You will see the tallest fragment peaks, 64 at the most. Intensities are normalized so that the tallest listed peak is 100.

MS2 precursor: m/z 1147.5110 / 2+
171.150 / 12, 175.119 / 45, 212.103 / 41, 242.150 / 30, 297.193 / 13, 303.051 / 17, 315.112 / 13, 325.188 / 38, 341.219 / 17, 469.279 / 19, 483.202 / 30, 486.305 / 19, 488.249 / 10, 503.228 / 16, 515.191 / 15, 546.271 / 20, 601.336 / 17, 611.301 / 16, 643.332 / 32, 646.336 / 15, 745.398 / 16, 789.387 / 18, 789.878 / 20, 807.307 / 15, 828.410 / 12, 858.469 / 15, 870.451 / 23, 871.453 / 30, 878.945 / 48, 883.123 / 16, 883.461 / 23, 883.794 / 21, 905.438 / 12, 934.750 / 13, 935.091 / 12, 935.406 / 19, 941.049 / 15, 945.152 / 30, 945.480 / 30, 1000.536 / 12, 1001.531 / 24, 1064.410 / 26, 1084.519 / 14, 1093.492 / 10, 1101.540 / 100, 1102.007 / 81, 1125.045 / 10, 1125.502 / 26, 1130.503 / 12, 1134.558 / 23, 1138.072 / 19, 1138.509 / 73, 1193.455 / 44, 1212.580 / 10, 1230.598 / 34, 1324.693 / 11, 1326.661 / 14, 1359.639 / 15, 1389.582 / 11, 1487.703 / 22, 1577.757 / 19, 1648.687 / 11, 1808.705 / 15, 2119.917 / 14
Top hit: unidentified
Measured neutral mass: 2293.007 Da

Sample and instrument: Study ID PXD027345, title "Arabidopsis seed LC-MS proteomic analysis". In terms of species, the sample is from Arabidopsis thaliana. Sample conditions: strain: Columbia-0; material: germinating seeds; genotype: wild type; extract: total protein, chloroform/methanol precipitation, tryptic digest. Proteolysis was carried out with trypsin. MS2 spectra: HCD, acquired on Q Exactive HF.